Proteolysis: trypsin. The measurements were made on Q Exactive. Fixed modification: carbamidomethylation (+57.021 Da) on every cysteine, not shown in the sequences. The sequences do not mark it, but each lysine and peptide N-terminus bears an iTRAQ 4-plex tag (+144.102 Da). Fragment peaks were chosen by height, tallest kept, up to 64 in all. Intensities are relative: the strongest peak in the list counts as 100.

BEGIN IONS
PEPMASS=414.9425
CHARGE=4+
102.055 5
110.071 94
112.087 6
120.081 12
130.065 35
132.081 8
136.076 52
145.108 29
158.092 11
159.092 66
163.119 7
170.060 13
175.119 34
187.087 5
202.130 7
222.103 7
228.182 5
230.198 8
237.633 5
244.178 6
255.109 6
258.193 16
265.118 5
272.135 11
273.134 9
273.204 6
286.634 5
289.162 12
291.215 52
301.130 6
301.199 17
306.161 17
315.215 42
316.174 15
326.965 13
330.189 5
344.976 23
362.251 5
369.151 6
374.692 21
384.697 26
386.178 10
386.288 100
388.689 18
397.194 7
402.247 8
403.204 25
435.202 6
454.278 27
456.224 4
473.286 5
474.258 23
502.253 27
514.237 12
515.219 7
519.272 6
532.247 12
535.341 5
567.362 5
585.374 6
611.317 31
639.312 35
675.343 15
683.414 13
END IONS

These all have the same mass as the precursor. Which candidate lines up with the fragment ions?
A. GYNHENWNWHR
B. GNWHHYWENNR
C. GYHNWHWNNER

B: GNWHHYWENNR. Matching b and y ions: 2 for A, 9 for B and 4 for C.

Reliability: high
Peak identities:
  110.071 immonium H
  159.092 immonium W
  136.076 immonium Y
  639.312 b4
  175.119 y1
  611.317 a4
  145.108 cleaved tag
  502.253 b3
  403.204 y3
  474.258 a3
  388.689 b5++
  316.174 b2
  289.162 y2
  532.247 y4
  514.237 y4-H2O
  158.092 y1-NH3
  272.135 y2-NH3
  386.178 y3-NH3
  273.134 int. NW-CO
  202.130 b1
  515.219 y4-NH3
  112.087 immonium R-NH3
  301.130 int. NW
  102.055 immonium E